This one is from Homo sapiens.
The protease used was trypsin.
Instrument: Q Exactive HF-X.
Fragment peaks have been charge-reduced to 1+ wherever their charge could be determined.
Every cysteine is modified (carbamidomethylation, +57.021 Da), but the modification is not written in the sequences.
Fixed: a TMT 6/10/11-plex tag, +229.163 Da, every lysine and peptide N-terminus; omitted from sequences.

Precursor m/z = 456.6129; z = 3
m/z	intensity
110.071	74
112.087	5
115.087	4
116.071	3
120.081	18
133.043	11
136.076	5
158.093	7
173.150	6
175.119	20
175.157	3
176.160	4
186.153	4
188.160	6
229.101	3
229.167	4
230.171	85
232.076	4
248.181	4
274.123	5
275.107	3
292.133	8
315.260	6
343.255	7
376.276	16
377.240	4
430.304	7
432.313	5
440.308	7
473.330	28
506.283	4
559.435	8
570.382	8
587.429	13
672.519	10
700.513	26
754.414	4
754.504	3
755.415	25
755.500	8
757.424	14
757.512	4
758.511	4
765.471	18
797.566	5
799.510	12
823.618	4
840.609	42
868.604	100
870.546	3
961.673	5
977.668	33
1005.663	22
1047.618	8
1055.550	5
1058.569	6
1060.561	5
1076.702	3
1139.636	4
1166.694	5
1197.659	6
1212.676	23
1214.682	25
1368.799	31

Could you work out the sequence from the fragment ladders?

Precursor: m/z 456.6129; charge: 3+; neutral mass: 1366.817 Da.

b series, N-terminal end first, starting from the mass of a proton (1.007):
b1 587.429: +586.422 = K(+229.16) with the terminal +229.16
b2 700.513: +113.084 = L/I
b3 797.566: +97.053 = P
b4 868.604: +71.038 = A
b5 1005.663: +137.059 = H
b6 1076.702: +71.039 = A
Subtracting water and the last b ion from MH+: 273.11 = a gap (could be C(+57.02) + L/I, or S + W, in either order)

So far the sequence reads KLPAHA<gap 273.11>, with masses in place of the unread parts. L is written for L/I.

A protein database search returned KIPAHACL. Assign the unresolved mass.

273.11 Da is C[Carbamidomethyl]L, whose residues add up to 273.115.
The peptide's calculated mass is 1366.816 Da.

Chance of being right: 99%
Annotated peaks:
- 292.133: y2
- 587.429: b1
- 700.513: b2
- 797.566: b3
- 868.604: b4
- 1005.663: b5
- 1076.702: b6
- 274.123: y2-H2O
- 559.435: a1
- 672.519: a2
- 840.609: a4
- 977.668: a5
- 110.071: imm H
- 133.043: imm C(cam)
- 230.171: cleaved tag